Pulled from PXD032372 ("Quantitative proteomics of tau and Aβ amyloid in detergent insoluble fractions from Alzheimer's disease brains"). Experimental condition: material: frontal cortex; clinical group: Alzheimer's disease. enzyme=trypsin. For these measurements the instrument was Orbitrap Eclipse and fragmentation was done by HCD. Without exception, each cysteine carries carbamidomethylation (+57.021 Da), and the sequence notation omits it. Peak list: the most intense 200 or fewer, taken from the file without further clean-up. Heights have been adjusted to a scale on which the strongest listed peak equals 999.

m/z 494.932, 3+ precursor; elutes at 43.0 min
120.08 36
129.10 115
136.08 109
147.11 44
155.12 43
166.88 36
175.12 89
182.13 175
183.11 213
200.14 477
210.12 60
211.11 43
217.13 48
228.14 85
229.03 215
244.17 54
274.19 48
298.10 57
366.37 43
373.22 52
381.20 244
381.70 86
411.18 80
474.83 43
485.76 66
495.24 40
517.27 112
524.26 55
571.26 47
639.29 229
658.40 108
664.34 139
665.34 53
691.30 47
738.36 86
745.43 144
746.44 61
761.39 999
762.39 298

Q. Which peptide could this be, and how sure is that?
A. HCILDVSGNAIKR
Conf.: 99%
Next best: none

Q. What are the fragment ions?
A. 175.12 -> y(1) | 200.14 -> y(3)-NH3++ | 298.10 -> b(2) | 373.22 -> y(7)++ | 411.18 -> b(3) | 524.26 -> b(4) | 639.29 -> b(5) | 658.40 -> y(6) | 738.36 -> b(6) | 745.43 -> y(7)

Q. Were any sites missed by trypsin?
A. 1; cleavage was missed after K12.

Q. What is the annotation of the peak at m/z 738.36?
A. The peak at m/z 738.36 is assigned to b(6), which represents the first 6 residues (HCILDV), charge 1+.

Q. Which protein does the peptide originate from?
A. Disks large homolog 2 (DLG2, Q15700), residues 771 to 783 (shared; other genes: 2).